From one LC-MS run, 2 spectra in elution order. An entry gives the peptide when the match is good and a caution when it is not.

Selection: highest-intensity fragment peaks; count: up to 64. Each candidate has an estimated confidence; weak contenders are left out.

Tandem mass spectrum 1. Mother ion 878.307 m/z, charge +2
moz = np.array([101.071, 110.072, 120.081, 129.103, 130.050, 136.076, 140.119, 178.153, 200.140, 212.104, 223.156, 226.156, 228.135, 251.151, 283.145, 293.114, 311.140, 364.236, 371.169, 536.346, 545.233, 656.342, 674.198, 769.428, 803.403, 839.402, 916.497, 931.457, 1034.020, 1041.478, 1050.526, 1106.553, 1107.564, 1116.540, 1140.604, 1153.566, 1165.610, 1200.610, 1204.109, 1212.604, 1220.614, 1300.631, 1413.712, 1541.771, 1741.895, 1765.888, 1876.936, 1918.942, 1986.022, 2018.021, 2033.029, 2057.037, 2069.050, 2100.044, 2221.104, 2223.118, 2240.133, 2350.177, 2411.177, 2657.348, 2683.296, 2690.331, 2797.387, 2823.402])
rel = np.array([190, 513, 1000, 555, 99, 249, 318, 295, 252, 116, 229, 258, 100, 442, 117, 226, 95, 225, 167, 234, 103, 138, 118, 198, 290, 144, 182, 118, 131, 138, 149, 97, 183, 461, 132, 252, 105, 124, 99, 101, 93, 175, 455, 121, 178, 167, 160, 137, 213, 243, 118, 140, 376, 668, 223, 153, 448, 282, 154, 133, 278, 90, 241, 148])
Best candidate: no reliable match

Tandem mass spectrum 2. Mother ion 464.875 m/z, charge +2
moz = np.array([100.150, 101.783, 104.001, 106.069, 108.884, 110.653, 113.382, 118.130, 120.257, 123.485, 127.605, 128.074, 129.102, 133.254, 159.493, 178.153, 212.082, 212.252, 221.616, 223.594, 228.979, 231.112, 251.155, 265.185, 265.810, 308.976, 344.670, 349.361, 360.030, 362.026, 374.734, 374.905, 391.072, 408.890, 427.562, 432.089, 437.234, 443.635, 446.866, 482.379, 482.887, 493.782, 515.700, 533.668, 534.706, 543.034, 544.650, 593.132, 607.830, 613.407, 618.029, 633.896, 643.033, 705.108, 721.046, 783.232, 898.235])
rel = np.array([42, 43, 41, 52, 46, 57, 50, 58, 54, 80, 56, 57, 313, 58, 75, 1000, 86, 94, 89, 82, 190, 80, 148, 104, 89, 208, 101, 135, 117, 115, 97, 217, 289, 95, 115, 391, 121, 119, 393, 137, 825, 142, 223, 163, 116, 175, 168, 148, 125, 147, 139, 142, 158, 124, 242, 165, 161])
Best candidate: no reliable match

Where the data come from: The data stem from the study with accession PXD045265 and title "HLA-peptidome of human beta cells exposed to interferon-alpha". Biological source: Homo sapiens. Immunopeptidomics of the human ECN90 beta-cell line, resting or exposed to interferon-alpha, to see how the cytokine changes the HLA class I peptide repertoire. Only interferon-alpha-treated runs are present in this subset, with biological replicates split into odd and even HPLC fractions. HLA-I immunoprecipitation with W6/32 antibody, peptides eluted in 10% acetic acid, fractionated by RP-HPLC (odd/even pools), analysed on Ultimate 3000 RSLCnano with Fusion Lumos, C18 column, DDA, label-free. Recorded for this sample: strain: ECN90 beta-cell line; material: pancreatic beta cells; treatment: interferon-alpha; fraction: even HPLC fractions pool. A protease was not used on the sample before the peptides were measured.